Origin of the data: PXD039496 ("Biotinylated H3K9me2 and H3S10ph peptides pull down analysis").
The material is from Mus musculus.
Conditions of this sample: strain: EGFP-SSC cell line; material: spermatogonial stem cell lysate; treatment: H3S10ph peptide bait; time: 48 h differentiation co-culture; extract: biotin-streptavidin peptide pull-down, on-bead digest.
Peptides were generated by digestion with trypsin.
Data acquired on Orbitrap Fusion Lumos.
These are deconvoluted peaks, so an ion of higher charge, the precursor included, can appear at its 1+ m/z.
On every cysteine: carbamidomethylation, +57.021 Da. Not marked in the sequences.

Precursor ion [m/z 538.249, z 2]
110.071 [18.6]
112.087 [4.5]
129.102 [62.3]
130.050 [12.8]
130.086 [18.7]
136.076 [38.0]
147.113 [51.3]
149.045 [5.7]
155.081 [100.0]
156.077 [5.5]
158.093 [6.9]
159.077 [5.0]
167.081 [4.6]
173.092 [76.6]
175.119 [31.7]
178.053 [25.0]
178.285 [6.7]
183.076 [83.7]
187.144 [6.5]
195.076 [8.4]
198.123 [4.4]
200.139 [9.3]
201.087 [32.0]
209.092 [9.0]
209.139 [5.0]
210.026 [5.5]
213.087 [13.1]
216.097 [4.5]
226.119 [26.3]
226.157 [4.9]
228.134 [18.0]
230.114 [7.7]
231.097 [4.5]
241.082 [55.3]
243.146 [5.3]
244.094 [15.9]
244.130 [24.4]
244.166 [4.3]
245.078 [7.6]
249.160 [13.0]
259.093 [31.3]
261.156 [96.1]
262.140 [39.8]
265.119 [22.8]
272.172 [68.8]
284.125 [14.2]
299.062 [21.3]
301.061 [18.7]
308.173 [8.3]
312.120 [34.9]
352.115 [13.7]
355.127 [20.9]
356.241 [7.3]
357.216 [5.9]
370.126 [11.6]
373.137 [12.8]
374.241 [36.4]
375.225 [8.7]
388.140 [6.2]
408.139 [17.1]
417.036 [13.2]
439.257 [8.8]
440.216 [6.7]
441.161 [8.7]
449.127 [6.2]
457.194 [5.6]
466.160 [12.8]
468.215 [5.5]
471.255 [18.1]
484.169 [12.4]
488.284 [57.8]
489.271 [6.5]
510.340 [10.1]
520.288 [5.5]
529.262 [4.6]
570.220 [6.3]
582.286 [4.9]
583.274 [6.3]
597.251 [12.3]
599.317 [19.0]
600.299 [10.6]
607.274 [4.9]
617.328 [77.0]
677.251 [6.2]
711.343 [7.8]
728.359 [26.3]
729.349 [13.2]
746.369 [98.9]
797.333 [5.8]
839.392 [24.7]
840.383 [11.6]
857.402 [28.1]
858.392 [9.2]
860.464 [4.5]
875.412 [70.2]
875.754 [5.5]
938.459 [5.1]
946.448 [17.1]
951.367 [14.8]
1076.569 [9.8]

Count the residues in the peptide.
Residue count: 9.

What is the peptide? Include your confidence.
  EAEEENLNK (almost certain, 99%)

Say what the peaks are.
y1-H2O	129.10
y1-NH3	130.09
y1	147.11
a2	173.09
b2-H2O	183.08
NL-CO internal	200.14
b2	201.09
EN-CO internal	216.10
NL internal	228.13
EE-CO internal	231.10
EE-H2O internal	241.08
y2-H2O	243.15
EN internal	244.09
y2-NH3	244.13
EE internal	259.09
y2	261.16
b3-H2O	312.12
EEN-H2O internal	355.13
y3-NH3	357.22
EEN internal	373.14
y3	374.24
b4-H2O	441.16
y4-NH3	471.26
y4	488.28
y5-H2O	599.32
y5-NH3	600.30
y5	617.33
y6-H2O	728.36
y6-NH3	729.35
y6	746.37
b7-H2O	797.33
y7-H2O	857.40
y7-NH3	858.39
y7	875.41
y8	946.45

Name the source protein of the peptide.
Double-stranded RNA-binding protein Staufen homolog 1 (Stau1, Q9Z108), residues 87 to 95.